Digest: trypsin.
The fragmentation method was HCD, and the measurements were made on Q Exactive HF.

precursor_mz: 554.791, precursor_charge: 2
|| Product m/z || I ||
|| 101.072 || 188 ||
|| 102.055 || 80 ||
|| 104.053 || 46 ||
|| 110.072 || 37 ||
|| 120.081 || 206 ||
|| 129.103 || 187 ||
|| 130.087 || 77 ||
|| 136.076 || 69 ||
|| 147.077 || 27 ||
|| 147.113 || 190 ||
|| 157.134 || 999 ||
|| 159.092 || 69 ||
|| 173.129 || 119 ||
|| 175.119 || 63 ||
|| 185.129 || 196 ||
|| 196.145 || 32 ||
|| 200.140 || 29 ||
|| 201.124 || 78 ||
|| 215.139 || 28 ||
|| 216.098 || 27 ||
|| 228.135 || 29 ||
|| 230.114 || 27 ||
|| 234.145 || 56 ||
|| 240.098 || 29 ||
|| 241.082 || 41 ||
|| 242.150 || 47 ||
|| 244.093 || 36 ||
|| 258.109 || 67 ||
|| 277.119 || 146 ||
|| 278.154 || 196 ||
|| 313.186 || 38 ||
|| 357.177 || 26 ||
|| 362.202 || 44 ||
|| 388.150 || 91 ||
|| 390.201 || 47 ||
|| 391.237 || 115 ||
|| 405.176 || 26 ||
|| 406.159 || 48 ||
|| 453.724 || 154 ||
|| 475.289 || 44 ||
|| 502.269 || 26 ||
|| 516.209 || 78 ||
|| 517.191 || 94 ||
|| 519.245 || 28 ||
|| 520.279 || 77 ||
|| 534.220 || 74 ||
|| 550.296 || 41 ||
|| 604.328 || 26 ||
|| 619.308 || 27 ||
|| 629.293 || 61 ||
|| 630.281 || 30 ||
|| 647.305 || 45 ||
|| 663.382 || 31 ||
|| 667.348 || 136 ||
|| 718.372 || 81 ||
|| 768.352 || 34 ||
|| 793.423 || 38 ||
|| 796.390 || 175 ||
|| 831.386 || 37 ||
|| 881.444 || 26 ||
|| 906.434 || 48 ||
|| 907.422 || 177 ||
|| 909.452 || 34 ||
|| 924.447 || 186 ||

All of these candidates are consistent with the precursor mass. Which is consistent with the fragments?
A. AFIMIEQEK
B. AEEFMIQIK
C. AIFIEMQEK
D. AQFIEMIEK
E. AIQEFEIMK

Answer: E, AIQEFEIMK.

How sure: 99%
Fragment assignments:
| m/z | ion |
|---|---|
| 147.11 | y1 |
| 278.15 | y2 |
| 391.24 | y3 |
| 520.28 | y4 |
| 667.35 | y5 |
| 796.39 | y6 |
| 924.45 | y7 |
| 185.13 | b2 |
| 313.19 | b3 |
| 129.10 | y1-H2O |
| 130.09 | y1-NH3 |
| 502.27 | y4-H2O |
| 906.43 | y7-H2O |
| 907.42 | y7-NH3 |
| 453.72 | y7-H2O++ |
| 157.13 | a2 |
| 230.11 | internal QE-CO |
| 240.10 | internal QE-H2O |
| 242.15 | internal IQ |
| 258.11 | internal QE |
| 277.12 | internal EF |
| 388.15 | internal EFE-H2O |
| 390.20 | internal FEI |
| 405.18 | internal QEF |
| 406.16 | internal EFE |
| 519.25 | internal EFEI |
| 534.22 | internal QEFE |
| 101.07 | Q immonium |
| 102.06 | E immonium |
| 104.05 | M immonium |
| 120.08 | F immonium |